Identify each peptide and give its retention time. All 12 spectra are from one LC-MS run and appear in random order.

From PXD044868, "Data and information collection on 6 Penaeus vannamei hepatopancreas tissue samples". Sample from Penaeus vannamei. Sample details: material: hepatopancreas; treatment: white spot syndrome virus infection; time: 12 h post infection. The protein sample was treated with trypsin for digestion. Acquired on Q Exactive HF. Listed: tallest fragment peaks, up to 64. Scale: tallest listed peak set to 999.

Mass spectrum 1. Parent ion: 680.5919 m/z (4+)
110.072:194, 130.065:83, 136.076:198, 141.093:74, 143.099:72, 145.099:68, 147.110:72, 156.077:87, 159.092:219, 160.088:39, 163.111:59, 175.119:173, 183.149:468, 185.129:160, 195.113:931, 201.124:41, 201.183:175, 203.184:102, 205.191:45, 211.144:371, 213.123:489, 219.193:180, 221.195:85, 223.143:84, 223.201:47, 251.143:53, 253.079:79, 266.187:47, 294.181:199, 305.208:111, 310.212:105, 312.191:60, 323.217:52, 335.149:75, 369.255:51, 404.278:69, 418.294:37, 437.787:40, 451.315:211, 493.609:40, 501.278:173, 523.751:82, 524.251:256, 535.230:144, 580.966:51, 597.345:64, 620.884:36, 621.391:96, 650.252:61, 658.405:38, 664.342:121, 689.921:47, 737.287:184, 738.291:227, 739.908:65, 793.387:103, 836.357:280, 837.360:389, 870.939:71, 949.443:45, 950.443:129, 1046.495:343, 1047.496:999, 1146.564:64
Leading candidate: (itraq8)-K(itraq8)HGFDGLDM(ox)DWEYPTQR - firm, 99%
Annotated peaks: imm. H = 110.072, imm. Y = 136.076, imm. W = 159.092, y1 = 175.119, y4++ = 251.143, b1++ = 369.255, b2++ = 437.787, b8+++ = 493.609, y4 = 501.278, b10+++ = 580.966, b5++ = 597.345, y5 = 664.342, b8++ = 739.908, y6 = 793.387, b10++ = 870.939
Retention time: 38.6 min

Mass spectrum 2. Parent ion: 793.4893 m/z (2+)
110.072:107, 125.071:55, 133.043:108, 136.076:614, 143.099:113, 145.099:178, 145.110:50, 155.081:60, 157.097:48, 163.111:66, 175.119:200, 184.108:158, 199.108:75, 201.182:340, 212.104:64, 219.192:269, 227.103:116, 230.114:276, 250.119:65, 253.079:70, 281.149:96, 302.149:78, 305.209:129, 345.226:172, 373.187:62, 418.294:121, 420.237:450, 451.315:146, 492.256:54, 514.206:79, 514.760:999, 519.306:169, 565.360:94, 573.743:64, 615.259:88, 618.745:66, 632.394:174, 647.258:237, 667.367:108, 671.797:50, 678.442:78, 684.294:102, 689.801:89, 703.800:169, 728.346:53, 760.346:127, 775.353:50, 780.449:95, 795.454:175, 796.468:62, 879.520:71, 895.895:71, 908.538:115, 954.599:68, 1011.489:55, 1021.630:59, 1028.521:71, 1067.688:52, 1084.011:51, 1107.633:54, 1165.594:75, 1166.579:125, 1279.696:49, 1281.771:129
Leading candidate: (itraq8)-DVLYLLNK(itraq8) - firm, 99%
Annotated peaks: imm. Y = 136.076, b1 = 420.237, y1 = 451.315, b2 = 519.306, y2 = 565.360, b3 = 632.394, y3 = 678.442, b4 = 795.454, b5 = 908.538, y5 = 954.599, b6 = 1021.630, y6 = 1067.688
Retention time: 50.3 min

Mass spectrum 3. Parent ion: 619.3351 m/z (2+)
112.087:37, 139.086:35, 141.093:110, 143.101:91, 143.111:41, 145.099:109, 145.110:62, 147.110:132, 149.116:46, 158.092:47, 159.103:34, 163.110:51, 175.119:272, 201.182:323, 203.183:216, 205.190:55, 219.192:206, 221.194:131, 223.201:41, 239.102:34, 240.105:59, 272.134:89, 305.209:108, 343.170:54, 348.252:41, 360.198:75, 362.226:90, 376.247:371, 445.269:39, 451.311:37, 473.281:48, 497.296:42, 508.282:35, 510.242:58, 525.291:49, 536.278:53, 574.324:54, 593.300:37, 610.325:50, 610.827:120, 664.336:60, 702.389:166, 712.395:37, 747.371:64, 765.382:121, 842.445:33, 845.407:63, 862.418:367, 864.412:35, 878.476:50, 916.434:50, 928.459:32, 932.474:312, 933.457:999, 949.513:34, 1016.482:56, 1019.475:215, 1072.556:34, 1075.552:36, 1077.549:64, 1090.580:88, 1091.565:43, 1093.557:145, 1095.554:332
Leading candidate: (itraq8)-AC(cam)GATIANR - firm, 99%
Annotated peaks: imm. R-NH3 = 112.087, y1-NH3 = 158.092, y1 = 175.119, y2-NH3 = 272.134, cleaved tag = 305.209, y3-NH3 = 343.170, a1 = 348.252, y3 = 360.198, b1 = 376.247, y4 = 473.281, a2 = 508.282, b2 = 536.278, y5 = 574.324, b3 = 593.300, precursor-H2O++ = 610.325, precursor-NH3++ = 610.827, b4 = 664.336, y7 = 702.389, b5-H2O = 747.371, b5 = 765.382, y8 = 862.418, b6 = 878.476, b7 = 949.513
Retention time: 19.6 min

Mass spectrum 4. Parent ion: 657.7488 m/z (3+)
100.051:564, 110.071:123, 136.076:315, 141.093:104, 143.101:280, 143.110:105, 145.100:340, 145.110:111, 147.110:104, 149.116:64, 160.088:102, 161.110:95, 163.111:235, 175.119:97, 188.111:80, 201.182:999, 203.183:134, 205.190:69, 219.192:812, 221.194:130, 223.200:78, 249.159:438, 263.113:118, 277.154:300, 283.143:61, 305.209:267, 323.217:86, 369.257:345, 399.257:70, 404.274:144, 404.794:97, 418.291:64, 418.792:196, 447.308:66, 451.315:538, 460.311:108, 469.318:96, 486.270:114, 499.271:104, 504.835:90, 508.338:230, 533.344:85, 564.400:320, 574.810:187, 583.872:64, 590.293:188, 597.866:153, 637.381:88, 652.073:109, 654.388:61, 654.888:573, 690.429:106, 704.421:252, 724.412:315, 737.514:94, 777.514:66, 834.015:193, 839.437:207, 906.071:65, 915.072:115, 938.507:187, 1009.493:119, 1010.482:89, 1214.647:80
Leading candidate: (itraq8)-K(itraq8)VTAGENVIK(itraq8) - firm, 99%
Annotated peaks: cleaved tag = 305.209, b1++ = 369.257, b2++ = 418.792, y1 = 451.315, b3-H2O++ = 460.311, b3++ = 469.318, b4++ = 504.835, b5++ = 533.344, y2 = 564.400, b6++ = 597.866, precursor-NH3+++ = 652.073, b7++ = 654.888, b8++ = 704.421, b1 = 737.514, y4 = 777.514
Retention time: 27.8 min

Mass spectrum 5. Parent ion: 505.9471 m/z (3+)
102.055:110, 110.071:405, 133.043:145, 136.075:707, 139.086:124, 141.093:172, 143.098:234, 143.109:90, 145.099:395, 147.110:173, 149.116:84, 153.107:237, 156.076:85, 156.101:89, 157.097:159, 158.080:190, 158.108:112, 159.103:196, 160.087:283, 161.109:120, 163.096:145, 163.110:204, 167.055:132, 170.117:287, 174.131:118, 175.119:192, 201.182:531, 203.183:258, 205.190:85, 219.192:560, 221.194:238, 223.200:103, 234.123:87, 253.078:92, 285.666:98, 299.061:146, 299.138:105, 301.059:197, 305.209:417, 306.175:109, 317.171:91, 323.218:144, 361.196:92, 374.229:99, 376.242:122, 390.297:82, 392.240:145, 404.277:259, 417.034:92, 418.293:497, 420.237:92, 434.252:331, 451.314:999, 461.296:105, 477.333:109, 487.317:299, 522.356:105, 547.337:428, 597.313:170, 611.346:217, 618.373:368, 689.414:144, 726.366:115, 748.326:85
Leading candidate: (itraq8)-LEAATDC(cam)K(itraq8) - firm, 99%
Annotated peaks: imm. E = 102.055, imm. C(cam) = 133.043, cleaved tag = 305.209, y2++ = 306.175, a1 = 390.297, b1 = 418.293, y1 = 451.314, b2 = 547.337, y2 = 611.346, b3 = 618.373, b4 = 689.414, y3 = 726.366
Retention time: 28.9 min

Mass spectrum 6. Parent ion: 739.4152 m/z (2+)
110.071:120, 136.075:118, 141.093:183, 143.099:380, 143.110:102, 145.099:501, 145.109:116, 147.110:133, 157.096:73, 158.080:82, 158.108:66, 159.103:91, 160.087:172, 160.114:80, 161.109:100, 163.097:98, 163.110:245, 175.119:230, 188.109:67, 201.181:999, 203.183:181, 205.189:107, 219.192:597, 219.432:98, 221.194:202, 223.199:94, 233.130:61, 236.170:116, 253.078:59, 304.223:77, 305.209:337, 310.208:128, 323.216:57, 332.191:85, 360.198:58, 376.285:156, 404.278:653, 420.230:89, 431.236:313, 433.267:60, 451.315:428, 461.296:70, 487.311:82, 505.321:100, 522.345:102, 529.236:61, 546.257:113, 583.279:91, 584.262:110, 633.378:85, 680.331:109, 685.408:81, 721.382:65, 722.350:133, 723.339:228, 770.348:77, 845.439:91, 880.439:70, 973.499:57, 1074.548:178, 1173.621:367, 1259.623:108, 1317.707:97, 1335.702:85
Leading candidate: (itraq8)-VTQC(cam)SFK(itraq8) - firm, 99%
Annotated peaks: cleaved tag = 305.209, a1 = 376.285, b1 = 404.278, y1 = 451.315, b2-H2O = 487.311, b2 = 505.321, b3 = 633.378, y3 = 685.408, y4 = 845.439, b5 = 880.439, y5 = 973.499, y6 = 1074.548
Retention time: 28.3 min

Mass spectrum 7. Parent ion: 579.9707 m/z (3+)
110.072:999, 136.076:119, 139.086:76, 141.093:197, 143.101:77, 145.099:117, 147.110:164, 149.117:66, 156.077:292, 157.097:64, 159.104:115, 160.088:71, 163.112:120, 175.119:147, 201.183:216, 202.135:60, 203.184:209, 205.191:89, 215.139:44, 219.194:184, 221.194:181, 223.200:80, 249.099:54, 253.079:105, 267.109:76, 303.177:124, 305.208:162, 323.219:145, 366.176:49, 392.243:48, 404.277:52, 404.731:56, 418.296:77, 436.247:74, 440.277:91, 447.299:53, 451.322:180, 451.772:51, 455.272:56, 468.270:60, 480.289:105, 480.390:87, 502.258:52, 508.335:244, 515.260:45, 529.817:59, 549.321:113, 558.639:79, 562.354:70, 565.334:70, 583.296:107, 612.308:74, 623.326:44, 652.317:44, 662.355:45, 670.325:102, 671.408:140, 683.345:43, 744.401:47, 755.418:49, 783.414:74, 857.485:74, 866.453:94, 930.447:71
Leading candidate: (itraq8)-YDSIM(ox)HYGK(itraq8) - firm, 99%
Annotated peaks: imm. H = 110.072, imm. Y = 136.076, cleaved tag = 305.208, y4++ = 404.731, a1 = 440.277, y1 = 451.322, b1 = 468.270, y2 = 508.335, precursor-CH4SO+++ = 558.639, b2 = 583.296, b3-H2O = 652.317, b3 = 670.325, y3 = 671.408, a4 = 755.418, b4 = 783.414, b5-CH4SO = 866.453, b5 = 930.447
Retention time: 28.7 min

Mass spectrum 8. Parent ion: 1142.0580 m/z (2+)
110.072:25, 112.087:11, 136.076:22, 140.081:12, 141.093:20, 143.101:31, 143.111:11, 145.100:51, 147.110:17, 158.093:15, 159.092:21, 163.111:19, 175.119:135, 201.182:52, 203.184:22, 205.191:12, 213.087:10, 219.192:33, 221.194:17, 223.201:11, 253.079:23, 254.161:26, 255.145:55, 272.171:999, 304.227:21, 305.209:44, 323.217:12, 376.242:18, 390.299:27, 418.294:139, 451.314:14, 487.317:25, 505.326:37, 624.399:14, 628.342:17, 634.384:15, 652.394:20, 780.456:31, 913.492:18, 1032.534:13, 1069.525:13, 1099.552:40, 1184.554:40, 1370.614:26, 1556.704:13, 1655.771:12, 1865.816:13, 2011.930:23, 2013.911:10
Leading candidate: (itraq8)-LSFQC(cam)EDGEWVIQDPR - firm, 99%
Annotated peaks: imm. R-NH3 = 112.087, y1-NH3 = 158.093, imm. W = 159.092, y1 = 175.119, int DP = 213.087, y2-H2O = 254.161, y2-NH3 = 255.145, y2 = 272.171, a1 = 390.299, b1 = 418.294, b2-H2O = 487.317, b2 = 505.326, a3 = 624.399, y5 = 628.342, b3-H2O = 634.384, b3 = 652.394, b4 = 780.456, y7 = 913.492, b6 = 1069.525, y9 = 1099.552, b7 = 1184.554, b9 = 1370.614, b10 = 1556.704, b11 = 1655.771, y15 = 1865.816, b14 = 2011.930
Retention time: 48.2 min

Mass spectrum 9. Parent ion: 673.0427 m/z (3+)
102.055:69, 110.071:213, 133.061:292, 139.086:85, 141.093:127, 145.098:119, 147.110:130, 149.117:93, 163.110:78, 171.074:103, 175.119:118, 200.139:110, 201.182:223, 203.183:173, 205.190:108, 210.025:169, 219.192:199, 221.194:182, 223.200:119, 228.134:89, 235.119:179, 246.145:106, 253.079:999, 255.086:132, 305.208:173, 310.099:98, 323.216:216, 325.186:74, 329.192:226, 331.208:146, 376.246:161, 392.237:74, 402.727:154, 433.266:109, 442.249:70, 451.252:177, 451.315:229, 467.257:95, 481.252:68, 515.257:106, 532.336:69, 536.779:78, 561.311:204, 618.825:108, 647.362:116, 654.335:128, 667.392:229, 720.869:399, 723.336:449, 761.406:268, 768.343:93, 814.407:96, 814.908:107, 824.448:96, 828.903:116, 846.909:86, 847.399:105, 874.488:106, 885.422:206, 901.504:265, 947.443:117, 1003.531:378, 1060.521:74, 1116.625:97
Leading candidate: (itraq8)-GAVDGGIEIPHSEK(itraq8) - firm, 99%
Annotated peaks: imm. E = 102.055, imm. H = 110.071, int GGI = 228.134, cleaved tag = 305.208, y4++ = 402.727, b2 = 433.266, y5-H2O++ = 442.249, y5++ = 451.252, y1 = 451.315, b3 = 532.336, b4 = 647.362, y3 = 667.392, b6 = 761.406, b7 = 874.488, y5 = 901.504, b8 = 1003.531
Retention time: 31.5 min

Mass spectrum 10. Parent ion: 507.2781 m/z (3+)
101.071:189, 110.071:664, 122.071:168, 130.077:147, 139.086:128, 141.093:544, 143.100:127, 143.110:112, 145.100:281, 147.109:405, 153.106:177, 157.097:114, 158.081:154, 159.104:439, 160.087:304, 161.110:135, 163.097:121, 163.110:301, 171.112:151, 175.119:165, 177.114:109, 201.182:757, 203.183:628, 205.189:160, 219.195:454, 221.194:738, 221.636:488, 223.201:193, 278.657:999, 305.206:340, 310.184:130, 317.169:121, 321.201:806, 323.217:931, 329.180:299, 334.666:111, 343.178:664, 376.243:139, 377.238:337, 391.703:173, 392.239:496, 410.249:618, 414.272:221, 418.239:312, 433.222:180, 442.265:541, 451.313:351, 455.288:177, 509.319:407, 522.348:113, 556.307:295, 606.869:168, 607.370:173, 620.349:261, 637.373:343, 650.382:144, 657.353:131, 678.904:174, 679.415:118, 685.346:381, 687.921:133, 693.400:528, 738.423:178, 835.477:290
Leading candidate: (itraq8)-HNTPEDAK(itraq8) - good, 95%
Annotated peaks: imm. H = 110.071, b1++ = 221.636, b2++ = 278.657, cleaved tag = 305.206, y3-H2O++ = 310.184, b3++ = 329.180, a1 = 414.272, b5-H2O++ = 433.222, b1 = 442.265, y1 = 451.313, y2 = 522.348, b2 = 556.307, y3-NH3 = 620.349, y3 = 637.373, b3 = 657.353
Retention time: 16.1 min

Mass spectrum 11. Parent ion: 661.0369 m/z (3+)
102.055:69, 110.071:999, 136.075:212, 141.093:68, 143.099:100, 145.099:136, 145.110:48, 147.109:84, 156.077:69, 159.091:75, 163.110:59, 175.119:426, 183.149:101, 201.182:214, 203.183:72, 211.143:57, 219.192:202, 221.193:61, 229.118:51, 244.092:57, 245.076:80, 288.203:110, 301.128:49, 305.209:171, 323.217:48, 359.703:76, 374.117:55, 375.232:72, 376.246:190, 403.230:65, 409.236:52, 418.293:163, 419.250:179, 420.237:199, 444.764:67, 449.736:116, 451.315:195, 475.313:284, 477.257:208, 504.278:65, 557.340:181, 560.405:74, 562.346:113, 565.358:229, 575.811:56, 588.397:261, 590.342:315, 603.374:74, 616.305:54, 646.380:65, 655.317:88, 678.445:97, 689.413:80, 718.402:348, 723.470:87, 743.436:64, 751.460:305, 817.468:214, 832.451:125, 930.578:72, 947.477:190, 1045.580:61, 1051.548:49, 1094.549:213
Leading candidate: (itraq8)-AVQDVIDEELNK(itraq8) - firm, 99%
Annotated peaks: imm. E = 102.055, cleaved tag = 305.209, b1 = 376.246, y1 = 451.315, b2 = 475.313, y2 = 565.358, b3 = 603.374, y3 = 678.445, b4 = 718.402, b5 = 817.468, b7 = 1045.580, y6 = 1051.548
Retention time: 48.3 min

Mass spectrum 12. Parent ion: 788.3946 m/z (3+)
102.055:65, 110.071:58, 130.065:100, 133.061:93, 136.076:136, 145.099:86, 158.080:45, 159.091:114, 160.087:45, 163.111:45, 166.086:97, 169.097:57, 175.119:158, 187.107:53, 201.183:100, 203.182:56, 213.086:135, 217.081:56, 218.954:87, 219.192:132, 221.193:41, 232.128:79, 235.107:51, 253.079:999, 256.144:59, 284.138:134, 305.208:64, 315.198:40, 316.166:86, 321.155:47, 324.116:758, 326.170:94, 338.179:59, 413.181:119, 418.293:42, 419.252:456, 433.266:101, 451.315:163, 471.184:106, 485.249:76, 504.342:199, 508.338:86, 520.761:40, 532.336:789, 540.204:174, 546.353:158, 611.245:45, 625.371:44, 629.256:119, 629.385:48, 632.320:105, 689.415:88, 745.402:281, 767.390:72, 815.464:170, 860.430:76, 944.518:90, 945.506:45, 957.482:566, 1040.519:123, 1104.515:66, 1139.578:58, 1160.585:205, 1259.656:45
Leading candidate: (itraq8)-NLPWETDVM(ox)PDLFFYR - firm, 99%
Annotated peaks: imm. E = 102.055, imm. Y = 136.076, imm. W = 159.091, y1 = 175.119, int PD = 213.086, int TD = 217.081, int PW-CO = 256.144, int PW = 284.138, y2-NH3 = 321.155, int PDL = 326.170, y2 = 338.179, int PWE = 413.181, b1 = 419.252, y3 = 485.249, a2 = 504.342, b2 = 532.336, int PWETD = 629.256, b3 = 629.385, y4 = 632.320, y5 = 745.402, b4 = 815.464, y6 = 860.430, b5 = 944.518, y7 = 957.482, y8-CH4SO = 1040.519, y8 = 1104.515, y9-CH4SO = 1139.578, b7 = 1160.585, b8 = 1259.656
Retention time: 55.8 min